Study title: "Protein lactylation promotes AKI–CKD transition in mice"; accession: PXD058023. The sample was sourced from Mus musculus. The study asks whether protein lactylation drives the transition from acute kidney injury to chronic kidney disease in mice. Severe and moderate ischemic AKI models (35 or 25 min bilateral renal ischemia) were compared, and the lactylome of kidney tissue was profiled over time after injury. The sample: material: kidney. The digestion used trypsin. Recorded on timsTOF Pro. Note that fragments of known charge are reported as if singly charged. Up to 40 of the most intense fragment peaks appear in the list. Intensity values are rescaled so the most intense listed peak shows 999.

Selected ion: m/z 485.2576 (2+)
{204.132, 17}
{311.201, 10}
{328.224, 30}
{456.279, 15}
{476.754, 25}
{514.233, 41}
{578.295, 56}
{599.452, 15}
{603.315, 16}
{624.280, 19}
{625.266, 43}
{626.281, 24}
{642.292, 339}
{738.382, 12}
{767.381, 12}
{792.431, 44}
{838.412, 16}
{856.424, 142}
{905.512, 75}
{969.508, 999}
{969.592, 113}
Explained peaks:
204.132 y2 +GK
514.233 y4 +M[+15.9949]Y
642.292 y5 +Q
856.424 y6 +K[+86.0368]
328.224 b2 +LK[+86.0368]
456.279 b3 +Q
603.315 b4 +M[+15.9949]
578.295 y5-CH4SO
625.266 y5-NH3
311.201 b2-NH3
969.508 p
Likeliest peptide: LK[+86.0368]QM[+15.9949]YGK
Estimated confidence: very likely, 90%
Mods: hydroxyisobutyrylation on K2 and oxidation on M4
Molecular formula: C43H72N10O13S
Mass error: +0.6 ppm
Explained intensity: 83%
Bond coverage: 5 of 6
Source protein: ATP synthase peripheral stalk subunit F6, mitochondrial (Atp5pf, P97450)
Species: Mus musculus
Neutral mass: 968.501 Da